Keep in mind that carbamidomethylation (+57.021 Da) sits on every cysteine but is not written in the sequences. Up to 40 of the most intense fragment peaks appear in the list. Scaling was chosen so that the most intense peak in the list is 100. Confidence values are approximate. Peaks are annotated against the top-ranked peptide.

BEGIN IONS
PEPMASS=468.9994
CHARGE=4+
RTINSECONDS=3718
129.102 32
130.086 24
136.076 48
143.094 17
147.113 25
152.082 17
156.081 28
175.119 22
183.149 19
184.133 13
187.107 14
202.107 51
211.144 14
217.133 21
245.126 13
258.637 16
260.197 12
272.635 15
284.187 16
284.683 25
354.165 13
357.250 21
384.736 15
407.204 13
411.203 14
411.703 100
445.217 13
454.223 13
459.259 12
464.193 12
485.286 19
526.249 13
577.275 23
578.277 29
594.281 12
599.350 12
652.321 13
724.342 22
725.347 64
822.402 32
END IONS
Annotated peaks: 147.113 -> y1 +K, 260.197 -> y2 +L, 357.250 -> y3 +P, 407.204 -> b4, 272.635 -> b5 2+ +H, 354.165 -> b6 2+ +Y, 454.223 -> b8 2+ +IS, 129.102 -> y1-H2O, 130.086 -> y1-NH3, 526.249 -> b5-H2O, 445.217 -> b8-H2O 2+, 152.082 -> a1, 136.076 -> immonium Y
Best match: (ac)-HVAGHYISPFHDIPLK
Certainty: toss-up
Observed mass: 1871.968 Da

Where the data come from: Taxon: Mus musculus. Sample conditions: strain: C57BL/6; material: jejunum enterocytes. Cleavage enzyme: trypsin. Fragmentation mode: HCD.